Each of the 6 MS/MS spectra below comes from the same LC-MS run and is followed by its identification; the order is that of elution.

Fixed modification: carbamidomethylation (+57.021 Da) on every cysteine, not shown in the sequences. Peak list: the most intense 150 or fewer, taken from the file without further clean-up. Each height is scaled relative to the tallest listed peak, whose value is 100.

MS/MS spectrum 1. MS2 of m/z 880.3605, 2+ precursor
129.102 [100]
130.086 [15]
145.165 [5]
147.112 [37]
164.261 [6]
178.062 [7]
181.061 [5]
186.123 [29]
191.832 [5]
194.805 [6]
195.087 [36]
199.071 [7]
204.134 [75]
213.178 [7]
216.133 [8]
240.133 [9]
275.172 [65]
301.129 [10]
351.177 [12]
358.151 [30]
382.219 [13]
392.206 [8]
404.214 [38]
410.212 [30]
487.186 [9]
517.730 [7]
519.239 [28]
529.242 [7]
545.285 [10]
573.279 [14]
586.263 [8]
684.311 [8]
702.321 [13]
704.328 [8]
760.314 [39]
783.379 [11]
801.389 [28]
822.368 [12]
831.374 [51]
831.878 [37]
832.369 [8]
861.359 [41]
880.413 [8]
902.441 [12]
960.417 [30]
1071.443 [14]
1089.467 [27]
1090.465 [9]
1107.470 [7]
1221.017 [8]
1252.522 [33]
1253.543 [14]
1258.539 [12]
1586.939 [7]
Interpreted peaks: y1-H2O at 129.10 | y1-NH3 at 130.09 | y1 at 147.11 | y2-H2O at 186.12 | internal-GH at 195.09 | y2 at 204.13 | b2 at 216.13 | y3 at 275.17 | internal-HY at 301.13 | internal-GHY at 358.15 | a4 at 382.22 | b4-H2O at 392.21 | y4 at 404.21 | b4 at 410.21 | y5 at 519.24 | internal-HYEV at 529.24 | a5 at 545.29 | b5 at 573.28 | b6-H2O at 684.31 | b6 at 702.32 | y8-H3PO4 at 760.31 | b7-H2O at 783.38 | b7 at 801.39 | parent-H3PO4²⁺ at 831.37 | parent-H3PO4²⁺+i at 831.88 | y9-H3PO4 at 861.36 | b8 at 902.44 | y10-H3PO4 at 960.42 | y11-H3PO4 at 1089.47 | y11-H3PO4+i at 1090.47 | y12-H3PO4 at 1252.52 | b12-H3PO4 at 1258.54
Top hit: SKGHYEVTGS[+79.9663]DDEAGK
Posterior probability: 98%
Next best: none
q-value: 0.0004; Order taken from the database: S1-K2, G3-H4, G9-D11

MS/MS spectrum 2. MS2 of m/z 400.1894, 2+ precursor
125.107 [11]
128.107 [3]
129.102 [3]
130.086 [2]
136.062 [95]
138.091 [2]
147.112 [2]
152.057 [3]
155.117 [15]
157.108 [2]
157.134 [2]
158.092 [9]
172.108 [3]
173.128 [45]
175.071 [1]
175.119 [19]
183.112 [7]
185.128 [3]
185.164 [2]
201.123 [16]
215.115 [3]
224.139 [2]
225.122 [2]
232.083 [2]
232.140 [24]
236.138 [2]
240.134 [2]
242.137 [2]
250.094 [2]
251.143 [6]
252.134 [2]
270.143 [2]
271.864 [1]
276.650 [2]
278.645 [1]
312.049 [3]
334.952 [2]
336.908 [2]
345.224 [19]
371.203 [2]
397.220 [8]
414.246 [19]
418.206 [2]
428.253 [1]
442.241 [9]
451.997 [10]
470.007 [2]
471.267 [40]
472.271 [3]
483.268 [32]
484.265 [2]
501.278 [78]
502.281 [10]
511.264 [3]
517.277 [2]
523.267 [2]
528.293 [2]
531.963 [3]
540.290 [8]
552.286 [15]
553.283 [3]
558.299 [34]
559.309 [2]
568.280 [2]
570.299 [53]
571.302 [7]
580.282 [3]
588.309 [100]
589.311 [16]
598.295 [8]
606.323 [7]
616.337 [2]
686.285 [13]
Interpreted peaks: y1-H2O at 157.11 | y1-NH3 at 158.09 | a2 at 173.13 | internal-SS at 175.07 | y1 at 175.12 | b2-H2O at 183.11 | b2 at 201.12 | y2-NH3 at 215.12 | y2 at 232.14 | y5-H3PO4²⁺ at 251.14 | b3-H2O at 270.14 | y3 at 345.22 | y4-H3PO4 at 414.25 | y5-H3PO4 at 501.28 | y5-H3PO4+i at 502.28 | y6-H3PO4 at 588.31 | y6-H3PO4+i at 589.31 | y6 at 686.29
Top hit: LSSS[+79.9663]LGR
Posterior probability: 85%
Next best: LSS[+79.9663]SLGR [10%]
Localization is not certain.
Order taken from the database: S3-S4

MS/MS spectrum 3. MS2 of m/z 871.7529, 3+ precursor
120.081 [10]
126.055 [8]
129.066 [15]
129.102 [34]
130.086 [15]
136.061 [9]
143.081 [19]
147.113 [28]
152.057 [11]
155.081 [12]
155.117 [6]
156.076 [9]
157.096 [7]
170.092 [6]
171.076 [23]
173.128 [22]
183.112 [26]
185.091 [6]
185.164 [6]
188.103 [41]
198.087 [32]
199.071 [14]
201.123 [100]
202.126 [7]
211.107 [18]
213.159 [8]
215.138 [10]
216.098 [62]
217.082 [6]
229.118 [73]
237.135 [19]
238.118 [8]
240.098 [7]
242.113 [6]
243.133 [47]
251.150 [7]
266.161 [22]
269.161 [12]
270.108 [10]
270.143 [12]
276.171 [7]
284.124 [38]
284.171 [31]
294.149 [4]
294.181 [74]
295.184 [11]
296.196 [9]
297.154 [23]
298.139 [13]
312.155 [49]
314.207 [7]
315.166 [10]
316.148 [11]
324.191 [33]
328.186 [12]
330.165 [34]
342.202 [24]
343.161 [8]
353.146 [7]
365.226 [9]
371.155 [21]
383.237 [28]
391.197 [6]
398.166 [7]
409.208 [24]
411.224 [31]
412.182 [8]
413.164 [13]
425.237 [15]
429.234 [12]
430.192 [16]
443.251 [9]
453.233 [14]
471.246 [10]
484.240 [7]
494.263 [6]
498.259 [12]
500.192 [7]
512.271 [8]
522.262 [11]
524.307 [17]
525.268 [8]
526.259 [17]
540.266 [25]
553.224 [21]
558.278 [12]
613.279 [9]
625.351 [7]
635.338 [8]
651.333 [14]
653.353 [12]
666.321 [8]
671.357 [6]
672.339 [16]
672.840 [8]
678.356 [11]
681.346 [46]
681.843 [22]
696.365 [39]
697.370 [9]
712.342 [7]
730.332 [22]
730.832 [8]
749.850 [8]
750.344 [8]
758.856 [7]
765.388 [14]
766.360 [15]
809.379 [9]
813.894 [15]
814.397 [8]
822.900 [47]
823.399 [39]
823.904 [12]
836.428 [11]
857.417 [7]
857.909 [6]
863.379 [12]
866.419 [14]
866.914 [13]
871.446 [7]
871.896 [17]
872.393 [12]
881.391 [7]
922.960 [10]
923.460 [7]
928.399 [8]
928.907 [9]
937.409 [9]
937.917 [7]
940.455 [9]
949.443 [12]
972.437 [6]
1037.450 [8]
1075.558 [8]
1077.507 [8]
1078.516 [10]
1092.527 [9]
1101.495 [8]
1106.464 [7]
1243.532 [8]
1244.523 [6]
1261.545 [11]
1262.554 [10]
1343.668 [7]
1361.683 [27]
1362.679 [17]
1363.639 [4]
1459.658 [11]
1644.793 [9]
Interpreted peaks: y1-H2O at 129.10 | y1-NH3 at 130.09 | y1 at 147.11 | a2 at 201.12 | a2+i at 202.13 | b2-H2O at 211.11 | b2 at 229.12 | internal-SPG at 242.11 | y2-H2O at 266.16 | internal-PGD at 270.11 | internal-PGE at 284.12 | y2 at 284.17 | internal-TDV-H2O at 298.14 | internal-LES-H2O at 312.16 | a3 at 314.21 | internal-TDV at 316.15 | b3-H2O at 324.19 | internal-LES at 330.17 | b3 at 342.20 | y3-H2O at 365.23 | internal-SPGE at 371.16 | y3 at 383.24 | internal-PGDQ at 398.17 | internal-VLES at 429.23 | a4 at 443.25 | b4-H2O at 453.23 | b4 at 471.25 | y4 at 498.26 | internal-PGDQK at 526.26 | b5-H2O at 540.27 | internal-PGEPGD at 553.22 | b5 at 558.28 | b6-H2O at 653.35 | b6 at 671.36 | y6-H2O at 678.36 | y13-H3PO4²⁺ at 681.35 | y13-H3PO4²⁺+i at 681.84 | y6 at 696.37 | y6+i at 697.37 | y13²⁺ at 730.33 | y13²⁺+i at 730.83 | y7-H3PO4 at 765.39 | y16-H3PO4²⁺ at 822.90 | y16-H3PO4²⁺+i at 823.40 | y16-H3PO4²⁺+2i at 823.90 | y8-H3PO4 at 836.43 | y17-H3PO4²⁺ at 866.42 | y17-H3PO4²⁺+i at 866.91 | y18-H3PO4²⁺ at 922.96 | y18-H3PO4²⁺+i at 923.46 | y13-H3PO4 at 1361.68 | y13-H3PO4+i at 1362.68 | y13 at 1459.66 | y16-H3PO4 at 1644.79
Top hit: EVLESILSPGEPGDQKAS[+79.9663]PTDVHK
Posterior probability: 99%
Next best: none
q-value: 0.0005; Order taken from the database: E1-V2, L7-E11, P12-S18, P19-T20

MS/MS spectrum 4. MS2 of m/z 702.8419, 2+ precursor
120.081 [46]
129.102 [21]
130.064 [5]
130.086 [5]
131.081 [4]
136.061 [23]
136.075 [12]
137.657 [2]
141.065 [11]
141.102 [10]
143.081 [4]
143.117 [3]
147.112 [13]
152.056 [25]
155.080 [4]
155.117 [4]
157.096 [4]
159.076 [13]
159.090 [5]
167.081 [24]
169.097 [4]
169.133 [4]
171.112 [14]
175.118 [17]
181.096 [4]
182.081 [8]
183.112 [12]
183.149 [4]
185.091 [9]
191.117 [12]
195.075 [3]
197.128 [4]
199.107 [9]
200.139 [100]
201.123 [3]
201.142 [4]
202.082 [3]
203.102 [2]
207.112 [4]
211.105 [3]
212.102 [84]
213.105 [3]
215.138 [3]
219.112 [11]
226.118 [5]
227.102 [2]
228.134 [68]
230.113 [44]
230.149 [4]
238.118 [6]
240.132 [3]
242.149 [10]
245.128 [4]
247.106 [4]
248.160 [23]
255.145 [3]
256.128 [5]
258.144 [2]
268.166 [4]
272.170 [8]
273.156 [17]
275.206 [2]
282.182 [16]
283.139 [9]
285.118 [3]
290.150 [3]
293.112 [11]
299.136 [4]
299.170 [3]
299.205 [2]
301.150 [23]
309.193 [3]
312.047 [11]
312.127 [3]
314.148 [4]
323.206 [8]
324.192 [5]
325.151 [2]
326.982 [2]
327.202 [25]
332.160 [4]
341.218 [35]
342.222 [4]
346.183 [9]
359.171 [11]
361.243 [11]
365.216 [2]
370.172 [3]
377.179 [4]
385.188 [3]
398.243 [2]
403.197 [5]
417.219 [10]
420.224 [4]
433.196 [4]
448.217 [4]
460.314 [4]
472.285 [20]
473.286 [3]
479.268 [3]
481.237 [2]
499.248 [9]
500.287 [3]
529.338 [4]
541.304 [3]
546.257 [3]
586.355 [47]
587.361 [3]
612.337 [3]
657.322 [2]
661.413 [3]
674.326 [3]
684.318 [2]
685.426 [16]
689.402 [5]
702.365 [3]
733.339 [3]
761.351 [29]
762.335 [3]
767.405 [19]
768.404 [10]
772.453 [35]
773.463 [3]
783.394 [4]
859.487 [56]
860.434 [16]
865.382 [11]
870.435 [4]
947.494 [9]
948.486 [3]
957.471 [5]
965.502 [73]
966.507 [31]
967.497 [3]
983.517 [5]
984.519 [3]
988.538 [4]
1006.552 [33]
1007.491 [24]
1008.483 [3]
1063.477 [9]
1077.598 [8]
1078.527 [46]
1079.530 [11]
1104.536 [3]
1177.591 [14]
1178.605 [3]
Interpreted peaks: Imm-F at 120.08 | y1-H2O at 129.10 | y1-NH3 at 130.09 | a2 at 131.08 | b2-H2O at 141.07 | y1 at 147.11 | b2 at 159.08 | b3-H2O at 212.10 | b3-H2O+i at 213.11 | b3 at 230.11 | y2-H2O at 230.15 | y2 at 248.16 | a4 at 273.16 | b4-H2O at 283.14 | internal-AAF at 290.15 | b4 at 301.15 | y3 at 361.24 | internal-SAAF at 377.18 | a5 at 420.22 | b5 at 448.22 | y4 at 460.31 | y5-H3PO4 at 529.34 | y6-H3PO4 at 586.36 | y6-H3PO4+i at 587.36 | y6 at 684.32 | y7-H3PO4 at 685.43 | y8-H3PO4 at 772.45 | y8-H3PO4+i at 773.46 | y7 at 783.39 | y9-H3PO4 at 859.49 | y8 at 870.44 | y9 at 957.47 | y10-H3PO4 at 1006.55 | y11-H3PO4 at 1077.60 | y10 at 1104.54
Top hit: ASAAFSSVGS[+79.9663]VITK
Posterior probability: 99%
Next best: none
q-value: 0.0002; Order taken from the database: A1-S2, G9-S10

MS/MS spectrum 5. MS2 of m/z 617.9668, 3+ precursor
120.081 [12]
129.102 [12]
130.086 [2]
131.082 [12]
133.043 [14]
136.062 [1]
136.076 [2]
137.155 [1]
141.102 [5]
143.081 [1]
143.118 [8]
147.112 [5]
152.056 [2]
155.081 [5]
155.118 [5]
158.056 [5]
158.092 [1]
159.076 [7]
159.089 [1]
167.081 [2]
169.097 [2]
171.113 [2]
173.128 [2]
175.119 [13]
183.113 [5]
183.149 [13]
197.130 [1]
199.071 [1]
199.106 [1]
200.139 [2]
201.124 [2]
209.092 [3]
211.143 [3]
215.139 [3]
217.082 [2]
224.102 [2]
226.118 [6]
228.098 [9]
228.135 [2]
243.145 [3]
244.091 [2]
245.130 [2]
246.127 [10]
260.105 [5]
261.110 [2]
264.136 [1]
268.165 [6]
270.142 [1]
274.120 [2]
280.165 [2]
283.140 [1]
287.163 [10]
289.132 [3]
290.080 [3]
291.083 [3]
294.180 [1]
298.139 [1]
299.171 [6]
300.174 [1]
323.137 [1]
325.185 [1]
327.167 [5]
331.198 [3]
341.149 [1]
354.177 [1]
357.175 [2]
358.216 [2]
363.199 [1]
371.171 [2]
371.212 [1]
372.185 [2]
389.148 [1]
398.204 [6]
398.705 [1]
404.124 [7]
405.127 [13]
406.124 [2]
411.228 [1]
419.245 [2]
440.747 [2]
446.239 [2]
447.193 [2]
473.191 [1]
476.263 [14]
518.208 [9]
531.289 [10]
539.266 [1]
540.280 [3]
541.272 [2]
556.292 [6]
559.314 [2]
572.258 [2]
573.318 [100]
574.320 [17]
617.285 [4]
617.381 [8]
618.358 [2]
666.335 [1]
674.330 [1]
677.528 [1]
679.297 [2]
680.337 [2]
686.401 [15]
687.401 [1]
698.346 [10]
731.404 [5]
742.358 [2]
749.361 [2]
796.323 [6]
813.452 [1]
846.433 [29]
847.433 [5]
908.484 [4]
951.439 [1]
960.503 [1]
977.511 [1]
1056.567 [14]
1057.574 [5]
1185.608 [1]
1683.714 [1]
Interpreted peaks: a2 at 131.08 | Imm-C(cam) at 133.04 | internal-GI-CO at 143.12 | internal-PG at 155.08 | y1-NH3 at 158.09 | b2 at 159.08 | internal-GI at 171.11 | y1 at 175.12 | internal-PI-CO at 183.15 | internal-PI at 211.14 | b3-H3PO4 at 228.10 | internal-NK at 243.15 | internal-IM at 245.13 | internal-IC-CO at 246.13 | internal-LPG at 268.17 | internal-IC at 274.12 | y5²⁺ at 287.16 | y2-NH3 at 289.13 | b4-H3PO4 at 327.17 | internal-NKE-H2O at 354.18 | internal-NKE at 372.19 | b8-H3PO4²⁺ at 398.20 | b8-H3PO4²⁺+i at 398.71 | y3 at 419.25 | b8²⁺ at 447.19 | y4 at 476.26 | y5-NH3 at 556.29 | y5 at 573.32 | y5+i at 574.32 | y6 at 686.40 | y6+i at 687.40 | b7-H3PO4 at 698.35 | b7 at 796.32 | y7 at 846.43 | y7+i at 847.43 | b9-H3PO4 at 908.48 | y9 at 1056.57 | y9+i at 1057.57 | y10 at 1185.61
Top hit: SAS[+79.9663]VNKEPICLPGIMR
Posterior probability: 95%
Next best: none
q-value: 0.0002; Order taken from the database: S1-A2, S3-K6, I14-M15

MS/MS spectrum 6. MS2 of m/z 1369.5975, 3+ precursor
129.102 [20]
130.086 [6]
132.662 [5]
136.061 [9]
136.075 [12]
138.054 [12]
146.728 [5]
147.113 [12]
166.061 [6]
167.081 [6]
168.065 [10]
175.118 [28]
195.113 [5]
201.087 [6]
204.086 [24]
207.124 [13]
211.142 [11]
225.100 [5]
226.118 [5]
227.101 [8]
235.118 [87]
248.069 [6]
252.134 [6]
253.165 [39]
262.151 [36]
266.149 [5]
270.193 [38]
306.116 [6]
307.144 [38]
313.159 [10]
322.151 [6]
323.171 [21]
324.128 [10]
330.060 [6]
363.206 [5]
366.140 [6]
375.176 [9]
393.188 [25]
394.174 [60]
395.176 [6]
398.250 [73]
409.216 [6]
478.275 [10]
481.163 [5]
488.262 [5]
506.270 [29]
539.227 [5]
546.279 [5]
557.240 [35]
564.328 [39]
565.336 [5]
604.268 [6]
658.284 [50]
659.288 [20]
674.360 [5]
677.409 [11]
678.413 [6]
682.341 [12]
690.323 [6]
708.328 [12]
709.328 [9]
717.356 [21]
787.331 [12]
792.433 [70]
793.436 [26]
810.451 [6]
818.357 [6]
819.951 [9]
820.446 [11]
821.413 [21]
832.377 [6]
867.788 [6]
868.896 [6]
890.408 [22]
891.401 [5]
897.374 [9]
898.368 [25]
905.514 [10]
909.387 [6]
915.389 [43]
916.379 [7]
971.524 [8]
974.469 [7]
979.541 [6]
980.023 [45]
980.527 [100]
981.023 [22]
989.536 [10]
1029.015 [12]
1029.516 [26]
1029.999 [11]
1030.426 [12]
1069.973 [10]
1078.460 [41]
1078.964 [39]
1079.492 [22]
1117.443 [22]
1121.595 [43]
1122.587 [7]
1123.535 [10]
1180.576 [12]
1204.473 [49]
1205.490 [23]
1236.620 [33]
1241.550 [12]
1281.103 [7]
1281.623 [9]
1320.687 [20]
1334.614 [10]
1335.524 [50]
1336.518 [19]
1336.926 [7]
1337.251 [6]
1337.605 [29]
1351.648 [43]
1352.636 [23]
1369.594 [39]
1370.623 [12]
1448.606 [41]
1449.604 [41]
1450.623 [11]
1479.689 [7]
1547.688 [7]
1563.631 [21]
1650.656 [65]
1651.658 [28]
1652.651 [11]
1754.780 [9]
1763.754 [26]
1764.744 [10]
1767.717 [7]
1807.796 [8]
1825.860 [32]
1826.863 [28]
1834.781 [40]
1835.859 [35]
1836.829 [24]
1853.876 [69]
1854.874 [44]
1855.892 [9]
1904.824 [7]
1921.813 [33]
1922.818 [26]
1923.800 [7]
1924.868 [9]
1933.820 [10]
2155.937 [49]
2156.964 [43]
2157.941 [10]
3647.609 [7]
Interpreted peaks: y1-H2O at 129.10 | y1-NH3 at 130.09 | Imm-Y at 136.08 | y1 at 147.11 | internal-PH-CO at 207.12 | internal-HS at 225.10 | internal-QP at 226.12 | internal-PH at 235.12 | internal-SC at 248.07 | b2-NH3 at 253.17 | b2 at 270.19 | y2 at 307.14 | internal-PHS at 322.15 | internal-PHSA at 393.19 | y3 at 394.17 | y3+i at 395.18 | b3 at 398.25 | b4-NH3 at 478.28 | internal-PHSAI at 506.27 | y4-H2O at 539.23 | y4 at 557.24 | b5-H3PO4 at 564.33 | b5-H3PO4+i at 565.34 | y5 at 658.28 | y5+i at 659.29 | b6-H3PO4 at 677.41 | b6-H3PO4+i at 678.41 | y6 at 787.33 | b7-H3PO4 at 792.43 | b7-H3PO4+i at 793.44 | b7 at 890.41 | y7-H2O at 897.37 | y7-NH3 at 898.37 | b8-H3PO4 at 905.51 | y16-NH3²⁺ at 909.39 | y7 at 915.39 | y8 at 1030.43 | y19-NH3²⁺ at 1069.97 | y19²⁺ at 1078.46 | y19²⁺+i at 1078.96 | y9 at 1117.44 | b10-H3PO4 at 1121.60 | b21-H3PO4²⁺ at 1123.54 | y10 at 1204.47 | b11-H3PO4 at 1236.62 | b24-H3PO4²⁺ at 1281.10 | b11 at 1334.61 | y11 at 1335.52 | y11+i at 1336.52 | parent-H3PO4³⁺ at 1336.93 | parent-H3PO4³⁺+i at 1337.25 | b12-H3PO4 at 1351.65 | parent³⁺ at 1369.59 | y12 at 1448.61 | b12 at 1449.60 | b13-H3PO4 at 1479.69 | b29-H3PO4²⁺ at 1547.69 | y13 at 1563.63 | y14 at 1650.66 | y14+i at 1651.66 | y14+2i at 1652.65 | y15 at 1763.75 | y15+i at 1764.74 | y16 at 1834.78 | b17-H3PO4 at 1853.88 | b17-H3PO4+i at 1854.87 | b17-H3PO4+2i at 1855.89 | y17-NH3 at 1904.82 | y17 at 1921.81 | y17+i at 1922.82 | b17-H2O at 1933.82 | y19 at 2155.94
Top hit: IRQPS[+79.9663]IDLTDDDQTSSVPHSAISDIMSSDQETYSCK
Posterior probability: 99%
Next best: none
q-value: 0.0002; Order taken from the database: I1-R2, P4-D7, L8-D11, Q13-V17, P18-H19

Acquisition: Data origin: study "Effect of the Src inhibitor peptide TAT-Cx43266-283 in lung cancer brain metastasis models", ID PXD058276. Organism of origin: Mus musculus. Lysis in 8 M urea/HEPES with phosphatase inhibitors, reduction with DTT, alkylation with iodoacetamide, immobilized trypsin digestion, AssayMAP Bravo desalting and TiO2 phosphopeptide enrichment; LC-MS/MS on a Q Exactive. The digest was prepared with trypsin. Mass spectrometer: Q Exactive.